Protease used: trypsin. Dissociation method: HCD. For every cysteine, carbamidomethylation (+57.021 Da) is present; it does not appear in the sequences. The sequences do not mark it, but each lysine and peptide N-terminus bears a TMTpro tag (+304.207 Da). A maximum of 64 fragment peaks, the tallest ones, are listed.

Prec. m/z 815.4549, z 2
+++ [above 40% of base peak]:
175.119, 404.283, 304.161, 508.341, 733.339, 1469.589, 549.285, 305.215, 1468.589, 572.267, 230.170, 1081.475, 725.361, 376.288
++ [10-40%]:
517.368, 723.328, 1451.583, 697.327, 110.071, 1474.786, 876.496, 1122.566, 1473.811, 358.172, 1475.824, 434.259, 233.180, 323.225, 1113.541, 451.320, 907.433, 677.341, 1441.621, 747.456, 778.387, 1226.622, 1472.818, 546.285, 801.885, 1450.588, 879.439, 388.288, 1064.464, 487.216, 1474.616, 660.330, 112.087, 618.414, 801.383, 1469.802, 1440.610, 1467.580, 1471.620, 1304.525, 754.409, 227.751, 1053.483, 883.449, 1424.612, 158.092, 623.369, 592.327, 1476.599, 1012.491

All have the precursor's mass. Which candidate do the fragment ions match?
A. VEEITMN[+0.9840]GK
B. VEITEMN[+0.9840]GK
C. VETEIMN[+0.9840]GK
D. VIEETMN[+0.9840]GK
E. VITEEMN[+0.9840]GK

E fits best. For the b and y ions, the match counts are 9 for A, 11 for B, 10 for C, 10 for D and 14 for E.

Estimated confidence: 0.99
Explained peaks: 305.215 -> tag ion; 376.288 -> a1; 404.283 -> b1; 451.320 -> y1; 508.341 -> y2; 517.368 -> b2; 618.414 -> b3; 623.369 -> y3; 747.456 -> b4; 754.409 -> y4; 876.496 -> b5; 883.449 -> y5; 1012.491 -> y6; 1113.541 -> y7; 1122.566 -> b7; 1226.622 -> y8